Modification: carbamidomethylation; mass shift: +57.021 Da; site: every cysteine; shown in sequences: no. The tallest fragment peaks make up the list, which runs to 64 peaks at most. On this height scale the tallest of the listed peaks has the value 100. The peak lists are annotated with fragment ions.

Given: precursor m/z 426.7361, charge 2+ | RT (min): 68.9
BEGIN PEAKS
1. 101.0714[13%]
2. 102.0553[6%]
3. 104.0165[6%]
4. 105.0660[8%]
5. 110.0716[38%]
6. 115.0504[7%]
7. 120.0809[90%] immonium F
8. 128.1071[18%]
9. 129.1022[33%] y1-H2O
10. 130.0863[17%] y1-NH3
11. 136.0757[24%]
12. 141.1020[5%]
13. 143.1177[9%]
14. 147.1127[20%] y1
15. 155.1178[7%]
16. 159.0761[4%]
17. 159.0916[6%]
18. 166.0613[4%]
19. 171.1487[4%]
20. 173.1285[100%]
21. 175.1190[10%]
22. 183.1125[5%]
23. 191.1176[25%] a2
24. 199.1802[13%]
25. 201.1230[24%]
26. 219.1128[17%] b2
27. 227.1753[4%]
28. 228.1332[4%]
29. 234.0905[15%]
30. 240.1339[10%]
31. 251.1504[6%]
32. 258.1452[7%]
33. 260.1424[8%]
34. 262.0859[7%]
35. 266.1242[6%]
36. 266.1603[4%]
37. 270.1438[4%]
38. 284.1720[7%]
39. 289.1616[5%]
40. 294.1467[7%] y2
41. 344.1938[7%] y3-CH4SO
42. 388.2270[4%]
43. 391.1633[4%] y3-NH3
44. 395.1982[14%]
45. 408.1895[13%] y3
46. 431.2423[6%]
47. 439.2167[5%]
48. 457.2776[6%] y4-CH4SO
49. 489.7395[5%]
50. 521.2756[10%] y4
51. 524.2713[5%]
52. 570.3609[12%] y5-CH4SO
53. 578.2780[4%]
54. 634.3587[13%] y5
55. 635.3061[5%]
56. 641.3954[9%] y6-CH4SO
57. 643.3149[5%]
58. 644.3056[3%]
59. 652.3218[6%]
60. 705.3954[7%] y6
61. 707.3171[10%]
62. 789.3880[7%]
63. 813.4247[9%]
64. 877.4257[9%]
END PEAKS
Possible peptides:
1. FALINM(+15.99)K | confident
Theoretical neutral mass: 851.4575 Da
Mass error: +0.2 ppm
Explained intensity: 37%
Bonds covered: 6 of 6
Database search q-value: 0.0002
Protein's organism: Mus musculus
Order not fixed by the main ion series: none
Probable second peptide in the scan: TVVTGIEM(+15.99)FHK, 3+, precursor 426.56. Ions: b2 201.1230, y2 284.1720, y3 431.2423, y4 578.2780, y5 707.3171, y7 877.4257

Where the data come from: Source species: Mus musculus. The sample: genotype: wild type; material: intestine; extract: integral membrane fraction (carbonate-extracted); time: adult. enzyme=trypsin.